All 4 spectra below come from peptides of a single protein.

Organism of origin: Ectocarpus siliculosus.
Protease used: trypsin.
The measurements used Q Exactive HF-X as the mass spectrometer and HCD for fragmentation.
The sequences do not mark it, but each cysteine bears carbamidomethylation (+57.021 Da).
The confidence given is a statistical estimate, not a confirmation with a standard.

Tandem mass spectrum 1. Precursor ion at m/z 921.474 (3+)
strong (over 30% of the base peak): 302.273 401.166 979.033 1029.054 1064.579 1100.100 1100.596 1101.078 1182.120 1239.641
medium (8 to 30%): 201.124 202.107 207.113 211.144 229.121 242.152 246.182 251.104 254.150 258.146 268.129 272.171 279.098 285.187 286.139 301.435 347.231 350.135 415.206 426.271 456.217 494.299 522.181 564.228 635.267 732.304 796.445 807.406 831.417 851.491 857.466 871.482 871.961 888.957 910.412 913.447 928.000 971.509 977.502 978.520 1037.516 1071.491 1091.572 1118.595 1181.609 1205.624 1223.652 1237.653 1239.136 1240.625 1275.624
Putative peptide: DGIDYAATTIQSNYERIPFLFTVK, probability 99%
Fragment matches:
246.182	y2+
258.146	a3+
268.129	b3-H2O+
286.139	b3+
347.231	y3+
350.135	int(DYA)
401.166	b4+
494.299	y4+
564.228	b5+
635.267	b6+
851.491	y7+
871.482	y14++
928.000	y15++
978.520	y16++
1029.054	y17++
1064.579	y18++
1091.572	y19-NH3++
1100.100	y19++
1100.596	y19++ isotope
1181.609	y20++
1182.120	y20++ isotope
1239.136	y21++

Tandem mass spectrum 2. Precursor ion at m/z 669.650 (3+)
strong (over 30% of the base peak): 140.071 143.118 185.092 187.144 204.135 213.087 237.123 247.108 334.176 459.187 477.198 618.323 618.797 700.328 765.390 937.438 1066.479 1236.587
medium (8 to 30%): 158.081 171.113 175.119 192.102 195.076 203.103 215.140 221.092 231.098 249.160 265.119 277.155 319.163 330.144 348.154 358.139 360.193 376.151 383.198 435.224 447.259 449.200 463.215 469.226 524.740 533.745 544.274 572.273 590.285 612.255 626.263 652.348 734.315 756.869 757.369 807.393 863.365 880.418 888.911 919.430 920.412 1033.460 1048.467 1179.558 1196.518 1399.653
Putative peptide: ETYTLYGIEGDFGNKDGK, probability 99%
Fragment matches:
143.118	int(GI-CO)
171.113	int(GI)
187.144	int(TL-CO)
203.103	a2+
204.135	y2+
213.087	b2-H2O+
215.140	int(TL)
221.092	int(YG)
231.098	b2+
237.123	int(TY-CO)
247.108	int(TY-H2O)
249.160	int(LY-CO)
265.119	int(TY)
277.155	int(LY)
319.163	y3+
334.176	int(LYG)
376.151	b3-H2O+
383.198	y7++
435.224	int(TLYG)
447.259	y4+
469.226	y9++
477.198	b4-H2O+
524.740	y10-H2O++
533.745	y10++
544.274	y5-NH3+
590.285	y11++
618.323	y6+
618.797	y12++
700.328	y13++
756.869	y14++
757.369	y14++ isotope
765.390	y7+
807.393	y15++
880.418	y8+
919.430	y9-H2O+
920.412	y9-NH3+
937.438	y9+
1048.467	y10-H2O+
1066.479	y10+
1179.558	y11+
1236.587	y12+
1399.653	y13+

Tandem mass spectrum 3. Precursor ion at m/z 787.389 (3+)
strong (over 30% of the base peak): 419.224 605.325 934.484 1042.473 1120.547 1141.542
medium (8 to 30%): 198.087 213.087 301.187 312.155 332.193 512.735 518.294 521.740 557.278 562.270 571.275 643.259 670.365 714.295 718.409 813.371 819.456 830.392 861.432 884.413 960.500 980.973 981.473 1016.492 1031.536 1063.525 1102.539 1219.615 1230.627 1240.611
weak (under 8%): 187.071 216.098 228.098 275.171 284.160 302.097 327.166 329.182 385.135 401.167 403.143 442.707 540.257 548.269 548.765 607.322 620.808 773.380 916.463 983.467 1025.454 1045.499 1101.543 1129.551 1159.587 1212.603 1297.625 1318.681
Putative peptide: GTGLANRCPDVVGEDTISVSGGAK, probability 99%
Fragment matches:
187.071	int(GE)
198.087	b3-H2O+
213.087	int(PD)
216.098	b3+
275.171	y3+
301.187	a4+
302.097	int(GED)
312.155	int(PDV)
329.182	b4+
332.193	y4+
401.167	int(VGED)
403.143	int(GEDT)
419.224	y5+
512.735	b10-H2O++
518.294	y6+
521.740	b10++
562.270	b11-H2O++
571.275	b11++
605.325	y7+
620.808	b12++
670.365	b7+
718.409	y8+
813.371	b8-NH3+
819.456	y9+
830.392	b8+
934.484	y10+
980.973	y19++
981.473	y19++ isotope
1016.492	y20++
1025.454	b10-NH3+
1042.473	b10+
1063.525	y11+
1101.543	y22++
1102.539	y12-H2O+
1120.547	y12+
1141.542	b11+
1219.615	y13+
1240.611	b12+
1297.625	b13+
1318.681	y14+

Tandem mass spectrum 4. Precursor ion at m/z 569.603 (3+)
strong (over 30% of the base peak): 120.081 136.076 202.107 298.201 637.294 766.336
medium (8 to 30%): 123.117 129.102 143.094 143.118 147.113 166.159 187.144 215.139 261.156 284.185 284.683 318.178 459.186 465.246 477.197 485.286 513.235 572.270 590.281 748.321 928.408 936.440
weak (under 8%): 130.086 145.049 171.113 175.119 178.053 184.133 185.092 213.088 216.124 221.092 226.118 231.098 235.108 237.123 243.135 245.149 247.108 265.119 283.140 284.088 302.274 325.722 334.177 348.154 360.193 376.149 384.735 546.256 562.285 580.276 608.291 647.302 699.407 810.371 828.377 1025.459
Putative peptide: ETYTLYGIEGDFGNK, probability 99%
Fragment matches:
120.081	Imm-F
129.102	y1-H2O+
130.086	y1-NH3+
136.076	Imm-Y
143.118	int(GI-CO)
147.113	y1+
171.113	int(GI)
187.144	int(TL-CO)
213.088	b2-H2O+
215.139	int(TL)
221.092	int(YG)
231.098	b2+
237.123	int(TY-CO)
243.135	int(IE)
247.108	int(TY-H2O)
261.156	y2+
265.119	int(TY)
318.178	y3+
334.177	int(LYG)
376.149	b3-H2O+
465.246	y4+
477.197	b4-H2O+
580.276	y5+
590.281	b5-H2O+
608.291	b5+
637.294	y6+
748.321	y7-H2O+
766.336	y7+
810.371	b7-H2O+
828.377	b7+
936.440	y9+

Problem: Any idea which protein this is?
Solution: Manganese stabilising protein (PsbO, D8LG03).

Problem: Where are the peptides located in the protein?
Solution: GTGLANRCPDVVGEDTISVSGGAK (93-116), ETYTLYGIEGDFGNK (152-166), ETYTLYGIEGDFGNKDGK (152-169), DGIDYAATTIQSNYERIPFLFTVK (176-199).

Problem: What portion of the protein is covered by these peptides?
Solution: They cover 20% of the protein, 66 of its 325 residues.